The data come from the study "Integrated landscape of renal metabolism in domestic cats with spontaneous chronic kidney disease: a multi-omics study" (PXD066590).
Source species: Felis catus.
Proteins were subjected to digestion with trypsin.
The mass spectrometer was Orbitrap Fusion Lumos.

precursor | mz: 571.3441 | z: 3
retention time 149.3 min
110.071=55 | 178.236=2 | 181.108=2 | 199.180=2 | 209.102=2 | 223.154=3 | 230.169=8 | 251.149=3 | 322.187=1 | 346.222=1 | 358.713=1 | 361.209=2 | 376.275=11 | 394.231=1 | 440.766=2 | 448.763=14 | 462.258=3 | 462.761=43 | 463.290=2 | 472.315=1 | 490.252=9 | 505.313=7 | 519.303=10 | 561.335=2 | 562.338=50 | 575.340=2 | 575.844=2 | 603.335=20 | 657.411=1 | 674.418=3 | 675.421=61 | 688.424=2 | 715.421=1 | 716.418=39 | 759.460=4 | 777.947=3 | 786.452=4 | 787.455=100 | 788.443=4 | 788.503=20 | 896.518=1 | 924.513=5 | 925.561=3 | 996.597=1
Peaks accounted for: 376.275 -> y1; 505.313 -> y2; 562.338 -> y3; 675.421 -> y4; 788.503 -> y5; 925.561 -> y6; 463.290 -> y6²⁺; 996.597 -> y7; 361.209 -> b1; 490.252 -> b2; 603.335 -> b3; 716.418 -> b4; 787.455 -> b5; 924.513 -> b6; 462.761 -> b6²⁺; 519.303 -> b7²⁺; 575.844 -> b8²⁺; 657.411 -> y4-H2O; 462.258 -> a2; 575.340 -> a3; 688.424 -> a4; 759.460 -> a5; 896.518 -> a6; 181.108 -> int(AH-CO); 209.102 -> int(AH); 223.154 -> int(HL-CO); 251.149 -> int(HL); 322.187 -> int(LAH); 110.071 -> immonium H; 230.169 -> whole tag
Proposed sequence: [TMT6plex]-MELLAHLLGEK[TMT6plex]
Confidence: 0.99
Modified residues: a TMT 6/10/11-plex tag on the N-terminus and a TMT 6/10/11-plex tag on K11
Molecular formula: C72[13C]8H136N16[15N]2O20S
Theoretical neutral mass: 1711.0108 Da
Intensity explained: 92%
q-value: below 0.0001
Organism: Felis catus
Observed mass: 1711.010 Da
Order taken from the database: none